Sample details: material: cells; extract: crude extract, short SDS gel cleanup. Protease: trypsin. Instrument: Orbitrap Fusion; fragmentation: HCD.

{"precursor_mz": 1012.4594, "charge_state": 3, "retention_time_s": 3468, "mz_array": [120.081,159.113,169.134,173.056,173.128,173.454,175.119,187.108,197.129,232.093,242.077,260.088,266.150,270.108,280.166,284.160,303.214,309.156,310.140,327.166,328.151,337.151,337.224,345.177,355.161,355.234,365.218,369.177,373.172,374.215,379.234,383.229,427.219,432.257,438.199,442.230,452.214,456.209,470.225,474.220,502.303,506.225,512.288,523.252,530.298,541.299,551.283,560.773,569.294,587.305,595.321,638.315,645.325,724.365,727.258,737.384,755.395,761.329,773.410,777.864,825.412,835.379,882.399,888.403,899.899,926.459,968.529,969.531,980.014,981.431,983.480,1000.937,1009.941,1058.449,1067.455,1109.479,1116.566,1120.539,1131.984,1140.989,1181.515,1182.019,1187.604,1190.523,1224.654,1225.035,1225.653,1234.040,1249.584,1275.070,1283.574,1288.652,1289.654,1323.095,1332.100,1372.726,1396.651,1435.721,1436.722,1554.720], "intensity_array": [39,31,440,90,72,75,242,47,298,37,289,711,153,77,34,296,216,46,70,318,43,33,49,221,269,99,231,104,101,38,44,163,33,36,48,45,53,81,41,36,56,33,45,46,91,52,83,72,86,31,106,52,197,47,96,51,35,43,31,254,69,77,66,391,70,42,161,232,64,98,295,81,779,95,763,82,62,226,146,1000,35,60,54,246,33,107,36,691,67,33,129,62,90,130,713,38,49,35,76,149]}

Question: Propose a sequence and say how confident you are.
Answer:
* GDSLPVSVFN(+0.98)GYEDGTFEHGTTEYEKR (0.99)

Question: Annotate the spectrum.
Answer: 120.081 [immonium F], 159.113 [int(VS-28)], 169.134 [int(PV-28)], 173.056 [b2], 175.119 [y1], 187.108 [int(VS)], 197.129 [int(PV)], 232.093 [a3], 242.077 [b3-18], 260.088 [b3], 266.150 [int(PVS-18)], 284.160 [int(PVS)], 303.214 [y2], 345.177 [a4], 355.161 [b4-18], 373.172 [b4], 383.229 [int(PVSV)], 432.257 [y3], 442.230 [a5], 452.214 [b5-18], 470.225 [b5], 530.298 [int(PVSVF)], 541.299 [a6], 551.283 [b6-18], 560.773 [y9^2+], 569.294 [b6], 595.321 [y4], 638.315 [b7-18], 645.325 [int(PVSVFN(+0.98))], 724.365 [y5], 737.384 [b8-18], 755.395 [b8], 777.864 [y13^2+], 825.412 [y6], 835.379 [y14^2+], 899.899 [y15^2+], 926.459 [y7], 981.431 [y16^2+], 983.480 [y8], 1000.937 [y17-18^2+], 1009.941 [y17^2+], 1058.449 [y18-18^2+], 1067.455 [y18^2+], 1120.539 [y9], 1131.984 [y19-18^2+], 1140.989 [y19^2+], 1181.515 [y20-18^2+], 1182.019 [y20-17^2+], 1190.523 [y20^2+], 1225.035 [y21-18^2+], 1234.040 [y21^2+], 1249.584 [y10], 1275.070 [y22-17^2+], 1283.574 [y22^2+], 1323.095 [y23-18^2+], 1332.100 [y23^2+], 1396.651 [y11], 1554.720 [y13]

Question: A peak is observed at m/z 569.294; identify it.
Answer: That's b6 at m/z 569.294, in other words the first 6 residues (GDSLPV), charge 1+.

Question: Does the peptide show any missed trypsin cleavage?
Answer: Missed after K26; count 1.

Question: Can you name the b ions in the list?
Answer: b2, b3, b4, b5, b6 and b8.